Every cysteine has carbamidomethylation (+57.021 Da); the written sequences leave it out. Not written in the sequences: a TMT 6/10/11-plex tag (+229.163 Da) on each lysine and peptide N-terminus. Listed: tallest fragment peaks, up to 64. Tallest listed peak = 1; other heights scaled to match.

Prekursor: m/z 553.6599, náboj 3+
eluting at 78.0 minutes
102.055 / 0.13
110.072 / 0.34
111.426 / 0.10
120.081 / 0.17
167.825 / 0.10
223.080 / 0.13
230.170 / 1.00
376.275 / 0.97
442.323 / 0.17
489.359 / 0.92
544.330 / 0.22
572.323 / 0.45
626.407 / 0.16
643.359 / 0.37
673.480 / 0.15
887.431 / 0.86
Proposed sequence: DNLAEDVALLK
Estimated confidence: confident, 99%
Elemental formula: C68[13C]8H129N15[15N]2O23; Monoisotopic mass: 1657.9656 Da; Intensity explained: 81%; Protein's organism: Danio rerio
Marked peaks:
* 102.06 = Imm-E
* 230.17 = whole tag
* 376.28 = y1
* 489.36 = y2
* 544.33 = y8(2+)
* 572.32 = b3
* 643.36 = b4
* 673.48 = y4
* 887.43 = b6

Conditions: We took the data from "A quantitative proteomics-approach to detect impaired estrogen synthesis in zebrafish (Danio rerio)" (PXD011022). The biological material was derived from Danio rerio. Conditions of this sample: material: testis; time: 21 days exposure. The proteins had been digested by trypsin. Spectra were acquired on Q Exactive.